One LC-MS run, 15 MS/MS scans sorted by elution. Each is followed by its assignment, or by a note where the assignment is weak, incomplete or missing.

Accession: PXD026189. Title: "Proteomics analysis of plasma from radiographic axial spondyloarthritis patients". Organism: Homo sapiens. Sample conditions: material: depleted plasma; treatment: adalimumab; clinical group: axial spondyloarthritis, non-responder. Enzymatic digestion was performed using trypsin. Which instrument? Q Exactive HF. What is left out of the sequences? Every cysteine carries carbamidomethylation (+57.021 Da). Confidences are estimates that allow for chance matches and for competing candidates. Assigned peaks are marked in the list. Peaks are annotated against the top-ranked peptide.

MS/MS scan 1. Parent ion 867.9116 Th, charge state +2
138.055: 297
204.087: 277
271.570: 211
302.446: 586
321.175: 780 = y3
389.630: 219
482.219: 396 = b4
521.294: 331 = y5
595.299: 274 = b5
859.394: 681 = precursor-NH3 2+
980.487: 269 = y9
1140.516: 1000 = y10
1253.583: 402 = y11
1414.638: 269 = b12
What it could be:
* VMNHICSKQ[Deamidated]DSISSK (probable, 85%)
Elemental formula: C70H119N21O26S2
Bond coverage: 5 of 14
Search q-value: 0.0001
Protein: Afamin (AFM, P43652)
Location: 284-298

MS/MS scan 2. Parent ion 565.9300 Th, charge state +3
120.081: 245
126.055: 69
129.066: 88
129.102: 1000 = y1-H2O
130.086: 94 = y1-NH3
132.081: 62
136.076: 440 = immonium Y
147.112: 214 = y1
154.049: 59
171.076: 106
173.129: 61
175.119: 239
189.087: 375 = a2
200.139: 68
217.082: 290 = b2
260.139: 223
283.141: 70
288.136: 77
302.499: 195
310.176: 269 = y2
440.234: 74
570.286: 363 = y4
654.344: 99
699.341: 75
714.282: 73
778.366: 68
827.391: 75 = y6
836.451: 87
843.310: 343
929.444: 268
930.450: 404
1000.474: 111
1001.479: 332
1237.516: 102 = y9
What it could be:
* SEIKYSCQEPYYK picked at isotope +1 (secure, 99%)
Elemental formula: C76H111N17O25S
Bond coverage: 6 of 12
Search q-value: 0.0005
Protein: Mannan-binding lectin serine protease 1 (MASP1, P48740)
Location: 391-403

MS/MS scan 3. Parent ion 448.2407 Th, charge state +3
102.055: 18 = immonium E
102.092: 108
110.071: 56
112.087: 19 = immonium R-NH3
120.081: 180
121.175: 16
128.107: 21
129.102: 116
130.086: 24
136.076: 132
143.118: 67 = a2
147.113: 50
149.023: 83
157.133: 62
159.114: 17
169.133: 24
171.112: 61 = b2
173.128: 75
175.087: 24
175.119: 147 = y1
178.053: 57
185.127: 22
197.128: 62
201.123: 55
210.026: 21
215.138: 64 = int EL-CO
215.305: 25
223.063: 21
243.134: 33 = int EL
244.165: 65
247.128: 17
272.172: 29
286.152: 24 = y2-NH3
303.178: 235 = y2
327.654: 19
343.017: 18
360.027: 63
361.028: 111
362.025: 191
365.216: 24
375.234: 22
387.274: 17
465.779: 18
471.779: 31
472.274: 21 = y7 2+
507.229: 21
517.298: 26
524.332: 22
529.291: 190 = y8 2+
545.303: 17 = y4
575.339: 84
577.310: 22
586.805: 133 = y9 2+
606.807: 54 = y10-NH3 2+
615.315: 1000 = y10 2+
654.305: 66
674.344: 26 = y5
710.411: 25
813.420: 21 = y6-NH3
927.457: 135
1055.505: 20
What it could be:
* IGDNLRELQ[Deamidated]QR (probable, 95%)
Elemental formula: C55H95N19O20
Bond coverage: 8 of 10
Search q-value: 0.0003
Protein: Apolipoprotein A-IV (APOA4, P06727)
Location: 124-134

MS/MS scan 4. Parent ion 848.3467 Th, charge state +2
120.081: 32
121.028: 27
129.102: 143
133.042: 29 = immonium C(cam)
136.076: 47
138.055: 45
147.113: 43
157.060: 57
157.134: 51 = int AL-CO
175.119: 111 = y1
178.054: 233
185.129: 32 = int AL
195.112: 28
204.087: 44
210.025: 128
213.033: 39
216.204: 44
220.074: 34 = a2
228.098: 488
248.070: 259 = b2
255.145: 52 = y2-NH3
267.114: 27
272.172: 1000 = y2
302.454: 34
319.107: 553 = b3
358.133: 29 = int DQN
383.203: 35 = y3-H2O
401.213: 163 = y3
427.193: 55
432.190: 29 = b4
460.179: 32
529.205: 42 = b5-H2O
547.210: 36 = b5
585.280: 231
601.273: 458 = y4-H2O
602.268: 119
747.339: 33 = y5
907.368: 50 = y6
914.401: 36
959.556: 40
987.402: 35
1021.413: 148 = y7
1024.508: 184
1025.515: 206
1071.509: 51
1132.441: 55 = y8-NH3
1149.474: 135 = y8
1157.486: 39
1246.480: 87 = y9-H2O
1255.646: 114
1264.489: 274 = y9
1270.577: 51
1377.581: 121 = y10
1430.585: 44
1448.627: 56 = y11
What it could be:
* SCALDQNCQW[Dioxidation]EPR (probable, 90%)
Elemental formula: C67H102N22O26S2
Bond coverage: 10 of 12
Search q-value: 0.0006
Protein: Attractin (ATRN, O75882)
Location: 764-776

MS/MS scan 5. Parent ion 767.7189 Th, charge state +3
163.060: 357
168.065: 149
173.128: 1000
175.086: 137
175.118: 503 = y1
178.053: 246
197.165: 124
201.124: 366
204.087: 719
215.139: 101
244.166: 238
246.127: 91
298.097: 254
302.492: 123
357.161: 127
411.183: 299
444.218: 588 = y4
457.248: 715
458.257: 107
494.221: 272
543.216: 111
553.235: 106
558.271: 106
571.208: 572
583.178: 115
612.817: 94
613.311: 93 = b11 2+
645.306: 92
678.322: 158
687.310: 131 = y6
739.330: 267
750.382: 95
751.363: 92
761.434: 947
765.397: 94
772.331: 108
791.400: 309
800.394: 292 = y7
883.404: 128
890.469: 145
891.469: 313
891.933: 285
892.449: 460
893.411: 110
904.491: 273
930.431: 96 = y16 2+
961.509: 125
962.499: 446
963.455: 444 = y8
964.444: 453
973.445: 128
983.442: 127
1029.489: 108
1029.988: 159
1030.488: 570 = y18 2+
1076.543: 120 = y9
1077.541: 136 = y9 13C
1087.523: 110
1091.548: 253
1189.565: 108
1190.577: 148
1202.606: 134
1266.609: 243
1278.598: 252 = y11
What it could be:
* KLISVDTEHSN[Deamidated]IYLQN[Deamidated]GPDR (uncertain, 60%)
* KLISVDTEHSN[Deamidated]IYLQ[Deamidated]NGPDR (outside chance, 25%)
The fragments leave the site open.
Protein: Ceruloplasmin (CP, P00450)
Location: 43-62

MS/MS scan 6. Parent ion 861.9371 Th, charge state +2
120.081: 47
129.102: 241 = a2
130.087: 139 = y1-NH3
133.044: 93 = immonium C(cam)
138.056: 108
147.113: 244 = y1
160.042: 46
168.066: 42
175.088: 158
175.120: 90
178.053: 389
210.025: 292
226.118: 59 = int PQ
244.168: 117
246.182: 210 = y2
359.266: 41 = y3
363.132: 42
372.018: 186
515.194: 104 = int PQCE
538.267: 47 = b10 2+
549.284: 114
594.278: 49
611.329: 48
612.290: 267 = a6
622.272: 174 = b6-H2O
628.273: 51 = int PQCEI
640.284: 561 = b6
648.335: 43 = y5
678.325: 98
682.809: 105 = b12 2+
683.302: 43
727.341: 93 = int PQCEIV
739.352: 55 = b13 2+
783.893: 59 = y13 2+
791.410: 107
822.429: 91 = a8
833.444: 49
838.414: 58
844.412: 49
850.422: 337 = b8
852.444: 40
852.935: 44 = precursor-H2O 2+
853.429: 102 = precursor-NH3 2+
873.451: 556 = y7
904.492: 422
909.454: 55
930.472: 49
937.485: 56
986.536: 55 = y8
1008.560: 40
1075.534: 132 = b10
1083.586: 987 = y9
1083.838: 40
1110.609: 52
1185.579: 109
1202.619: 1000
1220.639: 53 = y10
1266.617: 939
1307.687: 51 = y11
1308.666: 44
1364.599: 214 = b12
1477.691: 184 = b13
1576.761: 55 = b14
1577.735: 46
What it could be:
* GVGW[Oxidation]SHPLPQCEIVK (favoured, 75%)

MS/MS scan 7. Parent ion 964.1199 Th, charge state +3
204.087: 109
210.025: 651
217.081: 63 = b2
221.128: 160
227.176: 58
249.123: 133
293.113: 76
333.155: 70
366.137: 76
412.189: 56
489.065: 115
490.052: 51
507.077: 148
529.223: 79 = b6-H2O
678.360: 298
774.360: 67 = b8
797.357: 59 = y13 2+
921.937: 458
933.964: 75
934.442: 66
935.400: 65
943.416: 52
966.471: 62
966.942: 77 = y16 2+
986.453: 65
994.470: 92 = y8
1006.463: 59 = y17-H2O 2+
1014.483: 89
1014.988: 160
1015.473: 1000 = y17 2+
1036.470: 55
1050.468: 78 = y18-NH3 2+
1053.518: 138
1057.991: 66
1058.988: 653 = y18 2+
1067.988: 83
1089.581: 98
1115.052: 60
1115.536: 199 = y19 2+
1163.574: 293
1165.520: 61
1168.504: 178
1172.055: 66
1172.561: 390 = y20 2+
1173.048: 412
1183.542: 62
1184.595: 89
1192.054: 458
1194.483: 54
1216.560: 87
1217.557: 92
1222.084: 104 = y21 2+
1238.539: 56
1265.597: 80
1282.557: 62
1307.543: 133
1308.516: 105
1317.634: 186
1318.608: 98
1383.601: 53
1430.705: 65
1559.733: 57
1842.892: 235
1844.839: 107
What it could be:
* SEGSSVNLSPPLEQCVPDRGQ[Deamidated]QYQ[Deamidated]GR (outside chance, 30%)
* SEGSSVNLSPPLEQCVPDRGQQ[Deamidated]YQ[Deamidated]GR (outside chance, 25%)
* SEGSSVNLSPPLEQCVPDRGQ[Deamidated]Q[Deamidated]YQGR (outside chance, 20%)
The fragments leave the site open.

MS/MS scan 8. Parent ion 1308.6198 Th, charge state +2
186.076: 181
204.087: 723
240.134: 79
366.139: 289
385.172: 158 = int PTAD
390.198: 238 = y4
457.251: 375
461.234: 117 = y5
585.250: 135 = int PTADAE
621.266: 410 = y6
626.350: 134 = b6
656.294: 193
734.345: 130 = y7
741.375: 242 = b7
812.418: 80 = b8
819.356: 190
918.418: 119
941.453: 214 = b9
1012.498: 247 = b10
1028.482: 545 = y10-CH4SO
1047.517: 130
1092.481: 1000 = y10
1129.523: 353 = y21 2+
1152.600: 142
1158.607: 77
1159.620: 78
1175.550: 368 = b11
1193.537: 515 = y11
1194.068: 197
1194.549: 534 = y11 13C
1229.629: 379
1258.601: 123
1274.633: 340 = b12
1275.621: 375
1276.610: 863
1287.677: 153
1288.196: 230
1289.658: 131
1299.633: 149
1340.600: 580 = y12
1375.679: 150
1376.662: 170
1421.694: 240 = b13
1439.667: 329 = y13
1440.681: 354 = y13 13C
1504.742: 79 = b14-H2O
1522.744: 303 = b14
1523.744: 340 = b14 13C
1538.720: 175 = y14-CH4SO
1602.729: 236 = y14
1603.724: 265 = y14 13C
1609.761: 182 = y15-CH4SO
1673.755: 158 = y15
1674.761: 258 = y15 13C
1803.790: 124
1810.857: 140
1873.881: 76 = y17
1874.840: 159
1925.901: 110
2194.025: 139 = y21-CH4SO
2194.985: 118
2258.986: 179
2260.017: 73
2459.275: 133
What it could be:
* VEKPTADAEAYVFTPNM[Oxidation]ICAGGEK picked at isotope +2 (probable, 95%)
Elemental formula: C113H176N28O39S2
Bond coverage: 14 of 23
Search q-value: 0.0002
Protein: Complement C1s subcomponent (C1S, P09871)
Location: 600-623

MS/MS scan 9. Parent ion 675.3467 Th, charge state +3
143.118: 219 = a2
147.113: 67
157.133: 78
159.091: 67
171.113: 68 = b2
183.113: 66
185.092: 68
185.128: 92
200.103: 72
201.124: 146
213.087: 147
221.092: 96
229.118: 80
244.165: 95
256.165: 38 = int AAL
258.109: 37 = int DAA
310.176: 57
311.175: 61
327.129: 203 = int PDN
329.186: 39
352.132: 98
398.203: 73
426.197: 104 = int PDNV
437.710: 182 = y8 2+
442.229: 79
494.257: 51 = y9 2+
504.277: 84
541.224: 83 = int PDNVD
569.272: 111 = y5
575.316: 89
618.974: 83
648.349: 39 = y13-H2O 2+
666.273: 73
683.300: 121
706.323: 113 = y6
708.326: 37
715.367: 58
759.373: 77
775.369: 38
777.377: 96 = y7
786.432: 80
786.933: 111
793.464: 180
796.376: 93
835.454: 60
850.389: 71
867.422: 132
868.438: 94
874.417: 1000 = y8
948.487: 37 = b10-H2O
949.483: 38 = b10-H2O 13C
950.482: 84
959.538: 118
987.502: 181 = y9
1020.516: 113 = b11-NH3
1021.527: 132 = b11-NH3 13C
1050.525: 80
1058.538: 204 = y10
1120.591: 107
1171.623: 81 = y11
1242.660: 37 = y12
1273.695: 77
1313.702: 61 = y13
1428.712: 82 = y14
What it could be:
* GIPDNVDAALALPAHSYSGR (secure, 99%)
Elemental formula: C88H138N26O29
Bond coverage: 11 of 19
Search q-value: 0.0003
Protein: Vitronectin (VTN, P04004)
Location: 249-268

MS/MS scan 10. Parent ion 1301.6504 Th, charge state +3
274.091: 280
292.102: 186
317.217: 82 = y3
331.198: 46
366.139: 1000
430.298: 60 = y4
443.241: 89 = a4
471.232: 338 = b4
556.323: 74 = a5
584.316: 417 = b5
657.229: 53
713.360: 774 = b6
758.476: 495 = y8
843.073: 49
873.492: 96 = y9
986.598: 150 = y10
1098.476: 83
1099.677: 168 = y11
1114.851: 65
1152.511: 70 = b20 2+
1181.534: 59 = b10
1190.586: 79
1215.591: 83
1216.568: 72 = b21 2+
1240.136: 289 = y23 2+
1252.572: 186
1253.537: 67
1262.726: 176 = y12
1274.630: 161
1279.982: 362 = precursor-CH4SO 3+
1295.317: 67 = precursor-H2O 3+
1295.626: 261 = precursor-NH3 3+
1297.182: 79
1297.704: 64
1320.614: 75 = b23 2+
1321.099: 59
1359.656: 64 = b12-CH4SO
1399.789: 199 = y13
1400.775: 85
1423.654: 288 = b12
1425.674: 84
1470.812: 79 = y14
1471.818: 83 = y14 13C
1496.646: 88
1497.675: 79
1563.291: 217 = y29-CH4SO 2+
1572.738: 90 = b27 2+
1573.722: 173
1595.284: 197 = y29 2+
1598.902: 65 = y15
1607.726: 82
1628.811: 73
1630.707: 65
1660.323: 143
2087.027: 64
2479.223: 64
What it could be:
* SFVHLEPM[Oxidation]SHELPCGHTQTVQAHYILN[Deamidated]GGTLLGLK picked at isotope +1 (probable, 90%)
Elemental formula: C173H269N47O52S2
Bond coverage: 15 of 34
Protein: Alpha-2-macroglobulin (A2M, P01023)
Location: 457-491

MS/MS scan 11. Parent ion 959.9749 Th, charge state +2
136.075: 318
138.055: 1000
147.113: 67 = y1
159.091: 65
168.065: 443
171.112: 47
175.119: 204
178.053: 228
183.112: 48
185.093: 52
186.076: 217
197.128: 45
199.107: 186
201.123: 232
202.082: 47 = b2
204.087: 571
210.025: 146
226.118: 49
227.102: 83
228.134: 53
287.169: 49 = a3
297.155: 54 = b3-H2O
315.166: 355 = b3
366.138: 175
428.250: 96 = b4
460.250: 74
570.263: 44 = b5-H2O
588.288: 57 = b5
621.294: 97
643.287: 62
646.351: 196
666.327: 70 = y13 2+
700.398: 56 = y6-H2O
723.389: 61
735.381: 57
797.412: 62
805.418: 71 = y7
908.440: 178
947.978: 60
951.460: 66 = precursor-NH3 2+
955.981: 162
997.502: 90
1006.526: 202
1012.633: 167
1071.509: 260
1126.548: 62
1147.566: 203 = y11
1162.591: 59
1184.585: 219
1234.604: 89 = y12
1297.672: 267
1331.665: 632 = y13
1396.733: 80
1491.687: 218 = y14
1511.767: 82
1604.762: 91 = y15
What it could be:
* NSLLCPSGGEVSEELSLK (probable, 90%)
Elemental formula: C80H135N21O31S
Bond coverage: 8 of 17
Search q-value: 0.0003
Protein: Alpha-2-macroglobulin (A2M, P01023)
Location: 917-934

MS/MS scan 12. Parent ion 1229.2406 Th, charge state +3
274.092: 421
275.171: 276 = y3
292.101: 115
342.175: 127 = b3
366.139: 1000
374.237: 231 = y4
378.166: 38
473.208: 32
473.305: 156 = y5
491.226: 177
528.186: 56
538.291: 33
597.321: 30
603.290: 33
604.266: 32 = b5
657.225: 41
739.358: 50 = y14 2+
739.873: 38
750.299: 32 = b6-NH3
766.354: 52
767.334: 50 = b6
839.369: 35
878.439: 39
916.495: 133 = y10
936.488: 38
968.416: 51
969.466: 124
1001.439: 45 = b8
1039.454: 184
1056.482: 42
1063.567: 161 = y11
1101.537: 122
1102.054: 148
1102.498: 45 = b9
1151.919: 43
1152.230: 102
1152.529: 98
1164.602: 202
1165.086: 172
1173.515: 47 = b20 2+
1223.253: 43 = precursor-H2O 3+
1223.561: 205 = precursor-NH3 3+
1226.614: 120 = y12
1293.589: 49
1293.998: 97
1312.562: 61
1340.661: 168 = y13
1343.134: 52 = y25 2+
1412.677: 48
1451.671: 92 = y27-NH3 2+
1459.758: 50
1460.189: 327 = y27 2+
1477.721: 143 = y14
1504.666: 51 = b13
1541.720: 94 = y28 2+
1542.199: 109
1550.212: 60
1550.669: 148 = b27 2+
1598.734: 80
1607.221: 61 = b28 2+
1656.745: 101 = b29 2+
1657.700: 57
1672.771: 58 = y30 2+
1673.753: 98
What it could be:
* NVQFN[Deamidated]YPHTSVTDVTQ[Deamidated]NNFHNYFGGSEIVVAGK (outside chance, 35%)
* NVQFN[Deamidated]YPHTSVTDVTQN[Deamidated]NFHNYFGGSEIVVAGK (outside chance, 25%)
* NVQFN[Deamidated]YPHTSVTDVTQNN[Deamidated]FHNYFGGSEIVVAGK (outside chance, 20%)
The fragments leave the site open.

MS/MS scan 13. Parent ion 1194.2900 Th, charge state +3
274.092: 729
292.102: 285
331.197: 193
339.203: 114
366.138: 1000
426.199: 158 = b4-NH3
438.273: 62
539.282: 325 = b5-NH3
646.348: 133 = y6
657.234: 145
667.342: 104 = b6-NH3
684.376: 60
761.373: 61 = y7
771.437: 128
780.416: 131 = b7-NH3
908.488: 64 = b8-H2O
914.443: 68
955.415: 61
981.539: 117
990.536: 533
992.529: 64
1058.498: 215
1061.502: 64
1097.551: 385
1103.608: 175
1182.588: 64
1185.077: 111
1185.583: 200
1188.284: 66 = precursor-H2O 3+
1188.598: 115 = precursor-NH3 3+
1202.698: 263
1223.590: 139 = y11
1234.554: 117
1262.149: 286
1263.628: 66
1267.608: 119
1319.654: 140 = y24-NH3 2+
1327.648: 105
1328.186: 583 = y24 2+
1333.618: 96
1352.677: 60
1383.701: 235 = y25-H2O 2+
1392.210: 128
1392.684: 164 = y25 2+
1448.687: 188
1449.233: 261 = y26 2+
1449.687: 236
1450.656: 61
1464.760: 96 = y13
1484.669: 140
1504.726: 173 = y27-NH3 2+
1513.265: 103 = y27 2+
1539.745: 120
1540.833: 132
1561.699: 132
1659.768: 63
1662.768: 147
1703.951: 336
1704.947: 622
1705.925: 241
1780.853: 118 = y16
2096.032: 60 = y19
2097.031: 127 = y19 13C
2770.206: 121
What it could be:
* QTVNLQLQ[Deamidated]PYSLVTTLNSDLKYN[Deamidated]ALDLTNNGK (favoured, 75%)
* QTVNLQLQPYSLVTTLNSDLKYN[Deamidated]ALDLTNNGK picked at isotope +1 (outside chance, 10%)
The extra dalton could be deamidation or an isotope peak.
Protein: Apolipoprotein B-100 (APOB, P04114)
Location: 1782-1813

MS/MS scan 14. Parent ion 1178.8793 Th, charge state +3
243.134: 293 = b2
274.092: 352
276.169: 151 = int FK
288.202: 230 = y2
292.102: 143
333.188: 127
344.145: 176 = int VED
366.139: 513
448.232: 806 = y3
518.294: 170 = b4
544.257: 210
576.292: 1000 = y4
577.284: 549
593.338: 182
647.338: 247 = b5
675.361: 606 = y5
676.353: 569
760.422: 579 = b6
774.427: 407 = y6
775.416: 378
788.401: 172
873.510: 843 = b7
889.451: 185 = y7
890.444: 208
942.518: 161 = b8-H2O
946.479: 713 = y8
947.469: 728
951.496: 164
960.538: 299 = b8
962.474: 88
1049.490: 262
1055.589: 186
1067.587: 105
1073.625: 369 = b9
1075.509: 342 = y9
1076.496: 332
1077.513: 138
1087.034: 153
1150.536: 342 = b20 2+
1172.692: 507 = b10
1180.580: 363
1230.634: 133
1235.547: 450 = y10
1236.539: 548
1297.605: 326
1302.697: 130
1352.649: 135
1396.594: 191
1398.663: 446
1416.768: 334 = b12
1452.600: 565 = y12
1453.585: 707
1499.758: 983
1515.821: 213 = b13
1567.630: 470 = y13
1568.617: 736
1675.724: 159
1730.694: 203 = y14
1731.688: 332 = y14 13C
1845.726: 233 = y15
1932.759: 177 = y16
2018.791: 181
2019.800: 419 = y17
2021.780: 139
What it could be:
* IEFKELISLVEDVSSN[Deamidated]YDGCCEGDVVQCIR (favoured, 65%)
* IEFKELISLVEDVSSNYDGCCEGDVVQCIR picked at isotope +1 (outside chance, 30%)
The extra dalton could be deamidation or an isotope peak.
Protein: Afamin (AFM, P43652)
Location: 250-279

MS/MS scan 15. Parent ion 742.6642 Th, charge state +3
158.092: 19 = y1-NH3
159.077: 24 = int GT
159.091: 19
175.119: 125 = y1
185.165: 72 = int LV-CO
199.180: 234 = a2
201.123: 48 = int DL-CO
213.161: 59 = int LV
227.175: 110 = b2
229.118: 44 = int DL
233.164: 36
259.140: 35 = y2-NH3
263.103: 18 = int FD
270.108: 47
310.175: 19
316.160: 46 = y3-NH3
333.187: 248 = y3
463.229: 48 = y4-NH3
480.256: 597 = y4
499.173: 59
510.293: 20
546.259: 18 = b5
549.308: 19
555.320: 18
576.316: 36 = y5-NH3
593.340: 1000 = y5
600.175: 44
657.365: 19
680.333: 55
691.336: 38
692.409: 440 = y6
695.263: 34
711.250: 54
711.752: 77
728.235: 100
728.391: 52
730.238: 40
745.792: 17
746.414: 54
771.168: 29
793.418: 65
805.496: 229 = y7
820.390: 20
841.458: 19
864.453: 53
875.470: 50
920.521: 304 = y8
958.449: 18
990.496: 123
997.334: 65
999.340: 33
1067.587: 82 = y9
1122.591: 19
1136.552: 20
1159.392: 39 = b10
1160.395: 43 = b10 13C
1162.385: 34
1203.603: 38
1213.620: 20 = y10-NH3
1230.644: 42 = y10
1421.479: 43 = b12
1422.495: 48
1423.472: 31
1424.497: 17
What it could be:
* ILGDM[Oxidation]QPGDYFDLVLFGTR, carrying an iron(III) ion in place of three protons (+52.911 Da) at an undetermined site (probable, 85%)
Protein: Inter-alpha-trypsin inhibitor heavy chain H1 (ITIH1, P19827)
Location: 318-336